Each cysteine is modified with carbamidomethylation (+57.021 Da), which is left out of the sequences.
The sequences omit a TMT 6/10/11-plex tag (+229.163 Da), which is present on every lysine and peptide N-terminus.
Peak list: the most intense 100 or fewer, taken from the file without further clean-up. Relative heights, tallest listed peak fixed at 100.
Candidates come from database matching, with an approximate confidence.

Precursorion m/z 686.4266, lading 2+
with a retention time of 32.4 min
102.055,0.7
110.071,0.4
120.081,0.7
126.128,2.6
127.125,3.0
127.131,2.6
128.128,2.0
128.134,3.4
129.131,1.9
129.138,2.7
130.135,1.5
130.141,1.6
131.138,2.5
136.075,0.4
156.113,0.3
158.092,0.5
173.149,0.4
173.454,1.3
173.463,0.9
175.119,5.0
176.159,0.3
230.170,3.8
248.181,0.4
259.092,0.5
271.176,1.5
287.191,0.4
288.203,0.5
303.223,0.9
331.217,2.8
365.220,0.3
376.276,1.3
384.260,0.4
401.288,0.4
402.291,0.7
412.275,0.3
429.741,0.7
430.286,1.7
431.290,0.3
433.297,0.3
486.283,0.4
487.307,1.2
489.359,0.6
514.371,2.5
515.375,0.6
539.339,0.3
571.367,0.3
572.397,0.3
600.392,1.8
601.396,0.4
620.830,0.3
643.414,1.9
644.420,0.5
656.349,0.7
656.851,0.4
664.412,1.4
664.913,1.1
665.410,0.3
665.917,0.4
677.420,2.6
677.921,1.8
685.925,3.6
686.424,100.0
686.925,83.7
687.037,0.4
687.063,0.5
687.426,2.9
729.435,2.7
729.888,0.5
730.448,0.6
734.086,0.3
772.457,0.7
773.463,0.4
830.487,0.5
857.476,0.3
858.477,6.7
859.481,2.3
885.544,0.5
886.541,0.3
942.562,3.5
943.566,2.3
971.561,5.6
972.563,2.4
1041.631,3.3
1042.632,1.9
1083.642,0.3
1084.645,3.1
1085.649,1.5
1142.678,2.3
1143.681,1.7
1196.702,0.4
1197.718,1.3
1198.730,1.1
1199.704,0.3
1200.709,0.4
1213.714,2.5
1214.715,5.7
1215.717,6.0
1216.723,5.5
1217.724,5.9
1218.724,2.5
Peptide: TVGIEELILR
ID confidence: firm
Modifications: only the fixed ones
Formula: C59[13C]4H111N14[15N]O18
Monoisotopic mass: 1370.8336 Da
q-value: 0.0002
Protein: Dynein axonemal heavy chain 12 (DNAH12, Q6ZR08)
Location: 539-548
Ion assignments:
686.424,prec++
686.925,prec++ M+1
858.477,b6
971.561,b7
175.119,y1
230.170,whole tag
942.562,y8
128.134,tag reporter
1041.631,y9
1084.645,b8
127.125,tag reporter
687.426,prec++ M+2
331.217,b1
729.435,b5
129.138,tag reporter
677.420,prec-H2O++
127.131,tag reporter
126.128,tag reporter
131.138,tag reporter
514.371,y4
972.563,b7 M+1
859.481,b6 M+1
943.566,a7
128.128,tag reporter
129.131,tag reporter
643.414,y5
1042.632,y9 M+1
677.921,prec-H2O++ M+1
600.392,b4
430.286,b2
130.141,tag reporter
1085.649,b8 M+1
271.176,y2-NH3
130.135,tag reporter
487.307,b3
303.223,a1
772.457,y6
402.291,a2
102.055,immonium E
515.375,y4 M+1
885.544,y7
830.487,a6
158.092,y1-NH3
288.203,y2
259.092,int. EE
644.420,y5 M+1
401.288,y3
601.396,b4 M+1
384.260,y3-NH3
773.463,y6 M+1
412.275,b2-H2O
431.290,b2 M+1
572.397,a4
886.541,y7 M+1

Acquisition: This sample is of Homo sapiens origin. Conditions of this sample: material: sperm from semen; clinical group: normal. Proteins were proteolysed with trypsin. These are HCD spectra acquired on Orbitrap Fusion.